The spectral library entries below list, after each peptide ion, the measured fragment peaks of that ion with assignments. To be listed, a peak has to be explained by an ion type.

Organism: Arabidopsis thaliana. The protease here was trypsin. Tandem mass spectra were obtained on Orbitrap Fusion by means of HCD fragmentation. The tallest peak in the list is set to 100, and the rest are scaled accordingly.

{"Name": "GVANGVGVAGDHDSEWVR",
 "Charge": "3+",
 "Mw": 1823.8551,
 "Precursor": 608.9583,
 "peaks": [[129.102,100.00,"a2+"],[157.097,44.29,"b2+"],[175.119,7.40,"y1+"],[186.088,7.48,"internal AN"],[243.110,8.45,"internal ANG"],[382.173,9.93,"b5-NH3+"],[586.262,36.21,"y10++"],[664.306,32.35,"y12++"],[676.339,22.08,"y5+"],[791.367,19.87,"y6+"],[799.376,10.13,"y15++"],[928.425,30.49,"y7+"],[1100.475,27.34,"y9+"],[1171.514,38.70,"y10+"],[1327.601,17.49,"y12+"]]}
Certainty: very high, 99%

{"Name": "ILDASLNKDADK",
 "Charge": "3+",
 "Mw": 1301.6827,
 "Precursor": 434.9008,
 "peaks": [[129.102,35.25,"y1-H2O+"],[130.086,32.06,"y1-NH3+"],[131.081,4.01,"internal AS-CO"],[141.065,8.80,"internal AS-H2O"],[147.112,43.29,"y1+"],[159.076,76.66,"internal AS"],[173.128,30.22,"internal SL-CO"],[183.113,18.23,"internal SL-H2O"],[187.071,39.60,"internal DA"],[199.180,100.00,"a2+"],[201.123,37.79,"internal SL"],[227.175,15.87,"b2+"],[228.134,4.96,"internal LN"],[229.118,58.64,"internal LD"],[243.144,20.01,"internal NK"],[244.128,7.31,"y2-H2O+"],[256.092,25.68,"internal DAS-H2O"],[262.139,25.00,"y2+"],[274.103,35.74,"internal DAS"],[300.156,8.81,"internal LDA"],[315.166,11.27,"y3-H2O+"],[333.177,44.26,"y3+"],[345.674,7.73,"y6++"],[358.172,10.59,"internal NKD"],[387.188,10.42,"internal LDAS"],[402.216,16.35,"y7++"],[429.209,9.03,"internal NKDA"],[430.193,14.05,"y4-H2O+"],[436.726,3.51,"y8-H2O++"],[437.221,3.60,"y8-NH3++"],[445.732,49.58,"y8++"],[448.203,44.07,"y4+"],[471.253,4.94,"internal LNKD"],[472.250,8.22,"y9-H2O++"],[481.250,52.73,"y9++"],[529.759,10.89,"y10-H2O++"],[530.253,10.88,"y10-NH3++"],[538.764,46.78,"y10++"],[558.287,18.15,"y5-H2O+"],[576.297,36.74,"y5+"],[595.305,26.90,"y11++"],[672.333,11.11,"y6-H2O+"],[673.315,16.38,"y6-NH3+"],[690.340,83.40,"y6+"],[785.414,5.97,"y7-H2O+"],[786.401,3.57,"y7-NH3+"],[803.423,44.75,"y7+"],[872.447,4.82,"y8-H2O+"],[873.434,5.00,"y8-NH3+"],[890.456,60.35,"y8+"],[943.474,5.43,"y9-H2O+"],[961.492,35.33,"y9+"],[1076.517,21.12,"y10+"]]}
Certainty: very high, 99%

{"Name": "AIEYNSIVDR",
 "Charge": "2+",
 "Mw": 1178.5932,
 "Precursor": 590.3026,
 "peaks": [[84.044,1.81,"imm. E-H2O"],[86.096,27.47,"imm. L/I"],[102.055,2.79,"imm. E"],[136.076,11.24,"imm. Y"],[157.133,100.00,"a2+"],[158.092,1.54,"y1-NH3+"],[173.128,4.47,"internal SI-CO"],[175.119,25.76,"y1+"],[185.128,40.14,"b2+"],[185.165,3.73,"internal IV-CO"],[201.122,2.77,"internal SI"],[213.161,1.45,"internal IV"],[215.140,2.67,"internal IE-CO"],[243.135,3.88,"internal IE"],[265.119,8.64,"internal EY-CO"],[275.101,2.84,"internal EY-H2O"],[278.115,2.28,"internal YN"],[290.146,8.03,"y2+"],[293.114,3.30,"internal EY"],[314.171,11.79,"b3+"],[372.189,2.52,"y3-NH3+"],[389.215,20.14,"y3+"],[502.299,10.55,"y4+"],[686.347,4.85,"y6-NH3+"],[703.372,48.17,"y6+"],[849.403,3.12,"y7-NH3+"],[866.435,65.53,"y7+"],[977.465,10.87,"y8-H2O+"],[978.453,4.80,"y8-NH3+"],[995.476,85.35,"y8+"]]}
Certainty: very high, 99%

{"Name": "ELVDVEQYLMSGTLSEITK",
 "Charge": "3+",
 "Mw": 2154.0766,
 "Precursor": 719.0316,
 "peaks": [[129.102,14.87,"y1-H2O+"],[136.075,97.95,"imm. Y"],[147.113,10.55,"y1+"],[187.108,11.84,"internal VD-CO"],[215.102,24.04,"internal VD"],[215.139,53.61,"a2+"],[217.082,11.43,"internal SE"],[229.120,10.07,"internal VE"],[243.134,34.28,"b2+"],[248.160,18.09,"y2+"],[258.110,17.30,"internal EQ"],[324.194,15.14,"b3-H2O+"],[361.245,24.63,"y3+"],[439.221,29.03,"b4-H2O+"],[457.232,16.21,"b4+"],[538.289,14.66,"b5-H2O+"],[556.299,21.66,"b5+"],[577.320,39.84,"y5+"],[685.344,21.37,"b6+"],[690.402,18.73,"y6+"],[791.445,19.63,"y7+"],[813.401,28.05,"b7+"],[830.461,12.34,"y8-H2O+"],[848.474,64.89,"y8+"],[917.491,29.66,"y9-H2O+"],[935.506,100.00,"y9+"],[958.445,12.33,"b8-H2O+"],[976.458,35.38,"b8+"],[1048.537,21.56,"y10-H2O+"],[1049.526,23.39,"y10-NH3+"],[1066.541,88.48,"y10+"],[1089.532,13.75,"b9+"],[1179.624,21.35,"y11+"]]}
Certainty: very high, 99%